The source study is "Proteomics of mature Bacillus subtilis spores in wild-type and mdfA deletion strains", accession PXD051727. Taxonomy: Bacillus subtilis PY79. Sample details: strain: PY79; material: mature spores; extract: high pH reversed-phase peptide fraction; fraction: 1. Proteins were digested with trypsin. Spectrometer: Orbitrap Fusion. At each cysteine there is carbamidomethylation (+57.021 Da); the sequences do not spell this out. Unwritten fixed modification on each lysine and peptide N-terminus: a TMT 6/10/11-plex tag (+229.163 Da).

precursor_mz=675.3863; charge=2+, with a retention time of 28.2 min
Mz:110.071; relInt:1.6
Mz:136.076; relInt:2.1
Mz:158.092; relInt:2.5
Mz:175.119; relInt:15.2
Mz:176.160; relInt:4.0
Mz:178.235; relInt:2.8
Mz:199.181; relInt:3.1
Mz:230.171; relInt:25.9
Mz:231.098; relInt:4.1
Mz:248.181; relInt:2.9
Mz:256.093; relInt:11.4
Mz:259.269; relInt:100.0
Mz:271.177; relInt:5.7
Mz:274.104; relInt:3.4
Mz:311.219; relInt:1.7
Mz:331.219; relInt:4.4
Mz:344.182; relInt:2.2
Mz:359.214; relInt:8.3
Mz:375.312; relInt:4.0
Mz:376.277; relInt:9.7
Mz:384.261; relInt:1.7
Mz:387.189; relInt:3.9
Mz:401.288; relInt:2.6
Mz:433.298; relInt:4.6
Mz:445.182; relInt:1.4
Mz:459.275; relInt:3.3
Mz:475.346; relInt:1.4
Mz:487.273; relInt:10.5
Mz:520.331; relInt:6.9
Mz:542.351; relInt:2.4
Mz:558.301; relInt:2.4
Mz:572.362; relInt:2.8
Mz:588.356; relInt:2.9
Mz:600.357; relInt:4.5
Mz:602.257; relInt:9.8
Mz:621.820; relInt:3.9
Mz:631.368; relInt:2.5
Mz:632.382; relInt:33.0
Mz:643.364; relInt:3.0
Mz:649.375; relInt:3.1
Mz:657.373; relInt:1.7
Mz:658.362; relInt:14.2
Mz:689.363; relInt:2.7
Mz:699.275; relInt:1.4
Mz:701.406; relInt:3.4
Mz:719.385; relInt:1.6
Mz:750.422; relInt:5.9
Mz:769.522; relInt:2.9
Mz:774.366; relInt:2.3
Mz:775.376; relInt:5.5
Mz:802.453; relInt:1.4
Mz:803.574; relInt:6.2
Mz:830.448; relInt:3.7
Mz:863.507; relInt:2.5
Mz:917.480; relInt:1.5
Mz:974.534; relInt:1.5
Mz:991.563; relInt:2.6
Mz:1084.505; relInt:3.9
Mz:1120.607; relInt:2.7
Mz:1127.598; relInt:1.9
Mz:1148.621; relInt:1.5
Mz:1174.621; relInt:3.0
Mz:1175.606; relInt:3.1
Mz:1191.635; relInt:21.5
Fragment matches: [(376.28, "y1 +K"), (433.30, "y2 +G"), (520.33, "y3 +S"), (649.38, "y4 +E"), (750.42, "y5 +T"), (863.51, "y6 +L"), (991.56, "y7 +Q"), (359.21, "b1 +E"), (487.27, "b2 +Q"), (600.36, "b3 +L"), (701.41, "b4 +T"), (830.45, "b5 +E"), (917.48, "b6 +S"), (631.37, "y4-H2O"), (974.53, "y7-NH3"), (331.22, "a1"), (459.28, "a2"), (572.36, "a3"), (802.45, "a5"), (230.17, "intact tag")]
Leading candidate: EQLTESGK
Certainty: 99%
Mods: only the fixed ones; Theoretical neutral mass: 1348.7604 Da; Precursor mass error: -1.7 ppm; Cleavages seen: 7 of 7; Protein match: RNA polymerase sigma factor SigA (sigA, P06224); Protein's organism: Bacillus subtilis